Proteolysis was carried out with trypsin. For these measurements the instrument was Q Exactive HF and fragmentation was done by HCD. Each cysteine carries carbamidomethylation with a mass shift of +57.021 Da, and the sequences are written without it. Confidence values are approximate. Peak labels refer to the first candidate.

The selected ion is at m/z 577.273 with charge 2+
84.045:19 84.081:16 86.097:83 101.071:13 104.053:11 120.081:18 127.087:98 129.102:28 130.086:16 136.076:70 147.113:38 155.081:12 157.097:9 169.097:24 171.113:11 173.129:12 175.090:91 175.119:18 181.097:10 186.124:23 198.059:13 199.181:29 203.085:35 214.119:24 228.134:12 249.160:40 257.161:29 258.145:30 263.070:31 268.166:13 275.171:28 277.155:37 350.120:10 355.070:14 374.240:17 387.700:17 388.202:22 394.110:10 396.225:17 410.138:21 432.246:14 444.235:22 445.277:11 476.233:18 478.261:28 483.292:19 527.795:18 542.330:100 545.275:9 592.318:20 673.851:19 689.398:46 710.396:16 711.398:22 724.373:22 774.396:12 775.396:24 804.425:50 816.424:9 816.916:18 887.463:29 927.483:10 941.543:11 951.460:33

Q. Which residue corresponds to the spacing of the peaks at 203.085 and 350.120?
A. The residue matching the gap of 147.035 is methionine (M) with oxidation, residue mass 147.035.

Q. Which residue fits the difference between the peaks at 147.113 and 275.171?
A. The peaks are 128.058 apart, matching glutamine (Q) with residue mass 128.059.

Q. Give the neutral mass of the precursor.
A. M = (m/z − 1.00728) × 2 = 1152.531 Da.

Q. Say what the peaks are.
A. 147.113 y1, 275.171 y2, 374.240 y3, 445.277 y4, 542.330 y5, 689.398 y6, 804.425 y7, 951.460 y8, 476.233 y8++, 203.085 b2, 350.120 b3, 129.102 y1-H2O, 130.086 y1-NH3, 257.161 y2-H2O, 258.145 y2-NH3, 887.463 y8-CH4SO, 444.235 y8-CH4SO++, 175.090 a2, 545.275 precursor-CH4SO++, 268.166 internal PAV, 394.110 internal MM[+15.9949]D, 396.225 internal PAVQ, 410.138 internal M[+15.9949]DF, 84.045 imm(Q-NH3), 84.081 imm(K-NH3), 101.071 imm(Q), 104.053 imm(M), 120.081 imm(F)

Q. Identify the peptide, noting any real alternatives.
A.
- AMM[+15.9949]DFPAVQK, probability 0.99

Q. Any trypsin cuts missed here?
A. No.

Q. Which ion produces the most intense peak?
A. The ion y5 accounts for m/z 542.330: the last 5 residues (PAVQK), charge 1+.

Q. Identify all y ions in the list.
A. y1, y2, y3, y4, y5, y6, y7 and y8.